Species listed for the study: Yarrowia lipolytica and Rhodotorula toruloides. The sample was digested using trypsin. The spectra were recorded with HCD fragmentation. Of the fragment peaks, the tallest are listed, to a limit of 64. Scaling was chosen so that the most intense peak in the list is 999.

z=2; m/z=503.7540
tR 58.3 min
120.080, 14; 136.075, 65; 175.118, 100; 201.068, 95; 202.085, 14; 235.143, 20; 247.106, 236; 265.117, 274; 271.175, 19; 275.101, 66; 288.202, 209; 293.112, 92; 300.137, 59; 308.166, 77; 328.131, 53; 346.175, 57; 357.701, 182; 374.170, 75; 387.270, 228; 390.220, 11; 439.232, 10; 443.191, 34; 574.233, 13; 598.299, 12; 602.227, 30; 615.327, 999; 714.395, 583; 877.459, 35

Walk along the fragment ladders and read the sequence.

A neutral mass of 1005.493 Da follows from the precursor at m/z 503.7540 with charge 2+.

The y-ion series, read from the C-terminus, with a start of 19.018 (water plus a proton):
y1 175.118: +156.100 = R
y2 288.202: +113.084 = L/I
y3 387.270: +99.068 = V
y4 615.327: +228.057 = C(+125.05)
y5 714.395: +99.068 = V
y6 877.459: +163.064 = Y
The gap from the last y ion to the whole peptide (MH+) is 129.04, which corresponds to E

Peptide matched to the spectrum: EYVC[+125.0477]VLR, computed mass 1005.495 Da. The steps do not tell L from I, so the letters chosen there are not shown by the ladders.

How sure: confident, 99%
Explained peaks:
| m/z | ion |
|---|---|
| 615.327 | y4 |
| 714.395 | y5 |
| 265.117 | a2 |
| 387.270 | y3 |
| 288.202 | y2 |
| 357.701 | y5 2+ |
| 175.118 | y1 |
| 293.112 | b2 |
| 308.166 | y4 2+ |
| 374.170 | b3-H2O |
| 275.101 | b2-H2O |
| 136.075 | Imm-Y |
| 300.137 | internal VC[+125.0477]-CO |
| 328.131 | internal VC[+125.0477] |
| 877.459 | y6 |
| 602.227 | b4-H2O |
| 271.175 | y2-NH3 |
| 598.299 | y4-NH3 |
| 439.232 | y6 2+ |